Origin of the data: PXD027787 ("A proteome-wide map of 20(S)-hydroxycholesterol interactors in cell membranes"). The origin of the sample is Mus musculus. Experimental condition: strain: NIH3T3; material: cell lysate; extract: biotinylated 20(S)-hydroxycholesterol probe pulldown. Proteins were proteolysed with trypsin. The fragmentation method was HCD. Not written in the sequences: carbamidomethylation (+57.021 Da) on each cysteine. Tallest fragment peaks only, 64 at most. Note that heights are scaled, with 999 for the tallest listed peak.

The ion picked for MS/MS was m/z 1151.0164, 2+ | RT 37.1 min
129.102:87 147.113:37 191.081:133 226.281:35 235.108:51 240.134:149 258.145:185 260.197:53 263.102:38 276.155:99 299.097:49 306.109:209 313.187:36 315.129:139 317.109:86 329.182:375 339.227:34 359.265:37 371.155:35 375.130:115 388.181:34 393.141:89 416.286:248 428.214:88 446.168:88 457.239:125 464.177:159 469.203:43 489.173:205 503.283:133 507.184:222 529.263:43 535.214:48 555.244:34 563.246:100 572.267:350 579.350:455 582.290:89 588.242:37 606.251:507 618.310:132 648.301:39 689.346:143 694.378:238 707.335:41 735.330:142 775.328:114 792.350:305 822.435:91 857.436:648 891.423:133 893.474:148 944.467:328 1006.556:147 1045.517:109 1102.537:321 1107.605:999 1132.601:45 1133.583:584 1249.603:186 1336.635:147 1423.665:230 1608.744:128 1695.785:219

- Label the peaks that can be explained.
  129.102 y1-H2O, 147.113 y1, 191.081 b1, 235.108 internal SF, 240.134 internal PAA, 258.145 y2-H2O, 276.155 y2, 299.097 internal DSN-H2O, 306.109 b2, 317.109 internal DSN, 375.130 b3-H2O, 388.181 internal SNVS, 393.141 b3, 469.203 internal PAADN, 489.173 b4-H2O, 503.283 y4, 507.184 b4, 582.290 internal PAADNI, 588.242 b5-H2O, 606.251 b5, 618.310 y5, 689.346 y6, 857.436 y8, 944.467 y9, 1045.517 y10, 1102.537 y11, 1249.603 y12, 1336.635 y13, 1423.665 y14, 1608.744 y16, 1695.785 y17

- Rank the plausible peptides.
  1. (carb)-FDSNVSGQSSFGTSPAADNIEK	90%

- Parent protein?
  OCIA domain-containing protein 1 (Ociad1, Q9CRD0), residues 134 to 155.

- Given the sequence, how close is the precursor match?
  The error is -0.5 ppm, given a calculated m/z of 1151.0169.